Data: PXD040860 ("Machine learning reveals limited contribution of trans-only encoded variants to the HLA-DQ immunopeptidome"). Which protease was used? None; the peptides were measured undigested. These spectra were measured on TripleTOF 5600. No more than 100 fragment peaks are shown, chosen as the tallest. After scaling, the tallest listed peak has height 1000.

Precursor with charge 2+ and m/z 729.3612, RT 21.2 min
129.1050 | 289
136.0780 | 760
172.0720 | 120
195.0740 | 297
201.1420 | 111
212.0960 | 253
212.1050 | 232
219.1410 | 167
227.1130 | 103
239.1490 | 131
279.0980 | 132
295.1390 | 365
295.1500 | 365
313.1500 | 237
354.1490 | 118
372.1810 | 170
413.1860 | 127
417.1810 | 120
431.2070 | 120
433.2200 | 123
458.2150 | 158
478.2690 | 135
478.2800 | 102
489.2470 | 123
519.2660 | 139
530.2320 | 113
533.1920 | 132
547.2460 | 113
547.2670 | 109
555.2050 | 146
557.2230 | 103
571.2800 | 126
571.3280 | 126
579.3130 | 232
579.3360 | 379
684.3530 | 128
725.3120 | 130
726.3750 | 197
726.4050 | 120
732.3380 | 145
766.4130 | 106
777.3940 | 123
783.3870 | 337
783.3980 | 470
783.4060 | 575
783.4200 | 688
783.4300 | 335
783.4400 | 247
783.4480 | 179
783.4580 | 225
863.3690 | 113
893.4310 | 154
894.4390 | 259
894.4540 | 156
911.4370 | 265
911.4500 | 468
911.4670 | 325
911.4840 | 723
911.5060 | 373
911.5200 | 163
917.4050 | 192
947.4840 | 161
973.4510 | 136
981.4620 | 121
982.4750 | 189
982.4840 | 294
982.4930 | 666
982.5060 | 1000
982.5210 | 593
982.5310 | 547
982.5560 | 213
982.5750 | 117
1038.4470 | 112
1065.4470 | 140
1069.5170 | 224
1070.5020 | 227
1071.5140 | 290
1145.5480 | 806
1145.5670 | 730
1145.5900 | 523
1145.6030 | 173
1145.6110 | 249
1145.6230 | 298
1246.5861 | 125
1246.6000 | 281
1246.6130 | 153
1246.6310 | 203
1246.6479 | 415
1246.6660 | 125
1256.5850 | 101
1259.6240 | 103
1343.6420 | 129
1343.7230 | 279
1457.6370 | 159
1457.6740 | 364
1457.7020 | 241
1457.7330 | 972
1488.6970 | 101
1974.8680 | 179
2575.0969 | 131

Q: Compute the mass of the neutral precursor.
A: 1456.708 Da = 2 × (m/z − 1.00728).

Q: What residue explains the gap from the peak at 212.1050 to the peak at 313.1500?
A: The gap amounts to 101.0450; the matching residue is threonine (T) at residue mass 101.0477.

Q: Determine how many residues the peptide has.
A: Number of residues: 13.

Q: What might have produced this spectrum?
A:
* NPTYAQGFTGRFV | firm

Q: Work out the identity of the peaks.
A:
478.2800,y4+
579.3360,y5+
726.4050,y6+
783.4200,y7+
911.4670,y8+
982.5060,y9+
1145.5670,y10+
1246.6130,y11+
212.1050,b2+
313.1500,b3+
547.2460,b5+
732.3380,b7+
894.4540,y8-NH3+
195.0740,b2-NH3+
295.1390,b3-H2O+
530.2320,b5-NH3+
136.0780,imm. Y

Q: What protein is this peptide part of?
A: Immunoglobulin heavy variable 7-4-1 (IGHV7-4-1, A0A0J9YVY3), residues 76 to 88 (not unique: other genes encoding it, 1).

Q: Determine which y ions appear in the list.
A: y4, y5, y6, y7, y8, y9, y10 and y11.